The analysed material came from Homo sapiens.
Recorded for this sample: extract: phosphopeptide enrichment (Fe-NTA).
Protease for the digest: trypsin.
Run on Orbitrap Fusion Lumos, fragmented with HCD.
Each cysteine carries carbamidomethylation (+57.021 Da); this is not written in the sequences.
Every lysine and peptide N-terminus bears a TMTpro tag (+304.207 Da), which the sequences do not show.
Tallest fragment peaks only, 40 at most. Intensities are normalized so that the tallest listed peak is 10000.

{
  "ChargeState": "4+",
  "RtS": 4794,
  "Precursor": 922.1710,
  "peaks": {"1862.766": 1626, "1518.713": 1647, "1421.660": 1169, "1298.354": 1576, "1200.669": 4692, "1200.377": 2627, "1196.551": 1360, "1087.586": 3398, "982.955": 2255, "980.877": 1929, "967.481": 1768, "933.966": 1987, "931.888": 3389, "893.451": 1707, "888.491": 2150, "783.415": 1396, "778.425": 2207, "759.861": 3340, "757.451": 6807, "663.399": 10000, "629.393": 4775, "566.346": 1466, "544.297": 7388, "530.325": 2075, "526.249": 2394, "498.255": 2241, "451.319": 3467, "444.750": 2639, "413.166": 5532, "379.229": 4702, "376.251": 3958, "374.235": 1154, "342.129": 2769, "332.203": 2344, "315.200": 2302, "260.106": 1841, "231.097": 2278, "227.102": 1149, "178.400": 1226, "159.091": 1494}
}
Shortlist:
* APGVQMQAIPEDAIPEES[Phospho]GDEDEDDPDK (prob. 90%)
Modified residues: phosphorylation on S18; Elemental formula: C139[13C]14H240N33[15N]4O63PS; Precursor mass error: +0.7 ppm; Share of listed intensity explained: 61%; Cleavages seen: 13 of 27; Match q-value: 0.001; Protein match: Histone deacetylase 1 (HDAC1, Q13547); Protein positions: 376-403; Species: Homo sapiens; Order taken from the database: P2-G3, Q7-A8, P10-I14, P15-E23
Peak labels: int. PE (227.102), int. QM (260.106), y3^2 (332.203), int. PED (342.129), b1 (376.251), int. PEDA (413.166), y1 (451.319), int. PEDAI (526.249), b3 (530.325), y2 (566.346), b4 (629.393), y3 (663.399), b5 (757.451), y4 (778.425), b6 (888.491), y5 (893.451), y14-H3PO4^2 (931.888), y14^2 (980.877), b8 (1087.586), b9 (1200.669), y14-H3PO4 (1862.766)